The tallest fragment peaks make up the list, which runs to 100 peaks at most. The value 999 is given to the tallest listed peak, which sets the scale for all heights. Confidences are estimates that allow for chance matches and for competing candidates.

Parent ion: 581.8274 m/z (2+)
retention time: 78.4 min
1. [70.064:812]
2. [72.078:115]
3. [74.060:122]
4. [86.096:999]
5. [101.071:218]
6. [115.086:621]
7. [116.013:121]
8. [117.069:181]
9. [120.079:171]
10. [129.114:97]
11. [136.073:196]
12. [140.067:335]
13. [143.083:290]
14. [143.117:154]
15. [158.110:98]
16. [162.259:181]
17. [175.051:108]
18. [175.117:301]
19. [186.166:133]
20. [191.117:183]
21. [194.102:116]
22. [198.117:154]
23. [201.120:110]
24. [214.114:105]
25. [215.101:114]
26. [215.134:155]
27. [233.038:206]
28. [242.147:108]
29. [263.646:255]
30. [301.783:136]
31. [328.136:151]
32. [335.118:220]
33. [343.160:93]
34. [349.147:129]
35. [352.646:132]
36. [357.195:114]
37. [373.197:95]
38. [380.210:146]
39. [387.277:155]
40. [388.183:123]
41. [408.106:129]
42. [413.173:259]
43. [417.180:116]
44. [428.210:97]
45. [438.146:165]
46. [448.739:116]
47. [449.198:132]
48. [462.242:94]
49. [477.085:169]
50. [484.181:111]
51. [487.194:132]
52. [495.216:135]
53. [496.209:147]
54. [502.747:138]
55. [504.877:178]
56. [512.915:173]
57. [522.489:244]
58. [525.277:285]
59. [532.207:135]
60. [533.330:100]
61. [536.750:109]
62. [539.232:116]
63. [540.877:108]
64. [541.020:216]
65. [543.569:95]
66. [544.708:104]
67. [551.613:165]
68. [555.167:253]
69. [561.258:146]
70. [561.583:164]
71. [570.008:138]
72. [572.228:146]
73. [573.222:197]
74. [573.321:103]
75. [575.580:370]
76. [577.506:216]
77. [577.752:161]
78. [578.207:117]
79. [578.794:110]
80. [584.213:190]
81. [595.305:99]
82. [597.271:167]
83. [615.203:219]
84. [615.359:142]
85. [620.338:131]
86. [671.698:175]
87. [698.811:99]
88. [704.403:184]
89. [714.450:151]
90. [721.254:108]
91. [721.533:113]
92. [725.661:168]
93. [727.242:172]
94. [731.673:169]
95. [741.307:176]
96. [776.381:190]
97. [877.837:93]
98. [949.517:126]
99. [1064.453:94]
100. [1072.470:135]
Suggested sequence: none found

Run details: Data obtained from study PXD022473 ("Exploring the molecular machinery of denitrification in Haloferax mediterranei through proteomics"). The biological material was derived from Haloferax mediterranei ATCC 33500. The sample: strain: R-4 (ATCC 33500); material: membrane fraction (detergent micelles); genotype: wild type; treatment: anaerobic with 50 mM nitrate (denitrifying); time: 6 days anaerobic incubation; medium: 20% salt water with 0.5% yeast extract; extract: Triton X-100 solubilised membrane proteins; method: reversed-phase peptide LC, positive ESI QTOF, Auto MS/MS. The digest was prepared with trypsin. Fragmentation mode: CID.